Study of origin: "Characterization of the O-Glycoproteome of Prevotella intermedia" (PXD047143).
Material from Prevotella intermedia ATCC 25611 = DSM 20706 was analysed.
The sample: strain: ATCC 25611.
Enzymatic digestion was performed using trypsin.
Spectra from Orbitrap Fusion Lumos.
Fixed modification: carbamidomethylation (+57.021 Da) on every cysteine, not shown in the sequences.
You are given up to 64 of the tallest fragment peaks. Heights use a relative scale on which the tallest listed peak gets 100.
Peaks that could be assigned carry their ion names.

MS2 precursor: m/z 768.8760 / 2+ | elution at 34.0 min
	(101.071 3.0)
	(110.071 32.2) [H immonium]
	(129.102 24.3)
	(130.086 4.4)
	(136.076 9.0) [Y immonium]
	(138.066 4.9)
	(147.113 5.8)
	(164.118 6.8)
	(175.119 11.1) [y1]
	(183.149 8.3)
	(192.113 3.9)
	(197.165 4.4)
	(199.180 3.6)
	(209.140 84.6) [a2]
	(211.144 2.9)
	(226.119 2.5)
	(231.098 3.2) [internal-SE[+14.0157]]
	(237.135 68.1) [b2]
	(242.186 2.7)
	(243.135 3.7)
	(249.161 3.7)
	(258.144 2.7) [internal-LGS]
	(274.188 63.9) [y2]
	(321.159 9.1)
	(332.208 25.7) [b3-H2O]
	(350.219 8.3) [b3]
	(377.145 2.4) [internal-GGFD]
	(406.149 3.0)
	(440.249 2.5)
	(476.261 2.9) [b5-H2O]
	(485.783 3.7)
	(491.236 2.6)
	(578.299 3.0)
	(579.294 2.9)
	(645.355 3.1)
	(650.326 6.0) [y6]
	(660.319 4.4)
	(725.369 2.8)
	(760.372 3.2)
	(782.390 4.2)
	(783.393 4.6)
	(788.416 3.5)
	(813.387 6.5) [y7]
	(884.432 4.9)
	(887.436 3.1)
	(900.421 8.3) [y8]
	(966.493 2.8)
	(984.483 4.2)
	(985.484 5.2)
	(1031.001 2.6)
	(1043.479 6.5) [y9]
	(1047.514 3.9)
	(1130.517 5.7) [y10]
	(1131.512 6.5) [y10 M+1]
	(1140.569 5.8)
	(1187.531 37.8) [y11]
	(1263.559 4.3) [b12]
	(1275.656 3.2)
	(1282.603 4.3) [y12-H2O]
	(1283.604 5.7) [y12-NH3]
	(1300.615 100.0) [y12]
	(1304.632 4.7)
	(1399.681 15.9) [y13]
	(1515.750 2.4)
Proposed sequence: HVLGSE[+14.0157]SYGGFDVR
Confidence: 0.90
Also possible: nothing close
Molecular formula: C68H101N19O22; Calculated mass: 1535.7369 Da; Mass error: +0.4 ppm; Backbone bonds with an ion: 10 of 13; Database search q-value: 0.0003; Precursor neutral mass: 1535.737 Da; Order not shown by the fragments: G9-D12